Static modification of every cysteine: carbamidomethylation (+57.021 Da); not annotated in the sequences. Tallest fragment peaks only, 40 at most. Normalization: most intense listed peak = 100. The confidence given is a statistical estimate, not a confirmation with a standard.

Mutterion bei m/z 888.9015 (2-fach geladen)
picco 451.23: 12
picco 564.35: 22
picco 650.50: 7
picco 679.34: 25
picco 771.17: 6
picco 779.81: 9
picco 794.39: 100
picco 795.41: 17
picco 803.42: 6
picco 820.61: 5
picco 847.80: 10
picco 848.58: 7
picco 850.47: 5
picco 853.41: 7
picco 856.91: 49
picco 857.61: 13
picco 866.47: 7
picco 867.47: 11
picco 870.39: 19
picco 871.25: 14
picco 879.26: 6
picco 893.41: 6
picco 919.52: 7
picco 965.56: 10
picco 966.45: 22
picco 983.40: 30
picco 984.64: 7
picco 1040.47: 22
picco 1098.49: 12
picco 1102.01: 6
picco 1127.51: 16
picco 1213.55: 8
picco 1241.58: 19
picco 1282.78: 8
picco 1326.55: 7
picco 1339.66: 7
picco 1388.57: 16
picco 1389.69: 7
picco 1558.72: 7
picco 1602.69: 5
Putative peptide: TFVQ(+0.98)EDVYDEFVER [0.65]
Observed mass: 1775.788 Da
Fragment matches: y(6) (794.39), b(8) (983.40), y(5) (679.34), b(8)-NH3 (966.45), y(6) M+1 (795.41), b(9) (1098.49), b(8)-H2O (965.56), b(7)-NH3 (803.42), b(13) (1602.69), b(7) (820.61)

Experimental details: Sample species: Rattus norvegicus. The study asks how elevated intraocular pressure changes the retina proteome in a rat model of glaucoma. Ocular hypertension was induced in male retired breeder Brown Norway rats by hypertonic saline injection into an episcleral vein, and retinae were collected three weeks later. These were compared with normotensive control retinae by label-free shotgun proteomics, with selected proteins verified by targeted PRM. Sample conditions: strain: Brown Norway; material: retina; health: ocular hypertension; treatment: hypertonic saline episcleral vein injection; time: 3 weeks after ocular hypertension. Protease used: trypsin. Spectrometer: LTQ Orbitrap Velos. MS2 resolution: low (0.5 m/z tolerance).